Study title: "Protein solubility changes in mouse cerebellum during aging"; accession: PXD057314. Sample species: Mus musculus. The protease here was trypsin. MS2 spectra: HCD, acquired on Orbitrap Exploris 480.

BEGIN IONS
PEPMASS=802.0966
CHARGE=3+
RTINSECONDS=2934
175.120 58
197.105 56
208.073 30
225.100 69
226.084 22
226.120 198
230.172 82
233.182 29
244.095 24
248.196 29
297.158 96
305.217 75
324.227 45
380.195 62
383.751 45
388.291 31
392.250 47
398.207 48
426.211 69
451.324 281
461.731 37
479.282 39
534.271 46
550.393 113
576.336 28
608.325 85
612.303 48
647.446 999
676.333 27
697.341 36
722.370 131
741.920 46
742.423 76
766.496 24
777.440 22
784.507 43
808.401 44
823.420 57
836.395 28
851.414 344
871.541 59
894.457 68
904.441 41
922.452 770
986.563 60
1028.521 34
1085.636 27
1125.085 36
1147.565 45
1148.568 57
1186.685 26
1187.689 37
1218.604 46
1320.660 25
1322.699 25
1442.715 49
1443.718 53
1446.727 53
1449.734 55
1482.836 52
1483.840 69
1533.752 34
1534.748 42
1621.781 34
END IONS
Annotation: 451.324 (y(1)), 550.393 (y(2)), 647.446 (y(3)), 324.227 (y(3)²⁺), 784.507 (y(4)), 871.541 (y(5)), 986.563 (y(6)), 1085.636 (y(7)), 1186.685 (y(8)), 1482.836 (y(11)), 741.920 (y(11)²⁺), 777.440 (y(12)²⁺), 392.250 (b(1)), 479.282 (b(2)), 608.325 (b(3)), 722.370 (b(4)), 851.414 (b(5)), 922.452 (b(6)), 1147.565 (b(8)), 1218.604 (b(9)), 1533.752 (b(12)), 766.496 (y(4)-H2O), 904.441 (b(6)-H2O), 823.420 (a(5)), 894.457 (a(6)), 197.105 (internal SH-CO), 225.100 (internal SH), 226.084 (internal EN-H2O), 226.120 (internal PQ), 244.095 (internal EN), 297.158 (internal APQ), 398.207 (internal PQAT), 612.303 (internal PQATVD), 305.217 (cleaved tag), 742.423 (y(11)²⁺ 13C), 1148.568 (b(8) 13C), 1187.689 (y(8) 13C), 1483.840 (y(11) 13C), 1534.748 (b(12) 13C)
Assignment: (tmtpro)-SSENEAPQATVDSHPVK(tmtpro)
Est. probability: 99%
Calculated monoisotopic mass: 2403.2527 Da
Precursor mass error: +6.3 ppm
Bonds covered: 15 of 16
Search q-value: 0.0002
Protein match: Transforming acidic coiled-coil-containing protein 1 (Tacc1, Q6Y685)
Residues: 118-134
Species: Mus musculus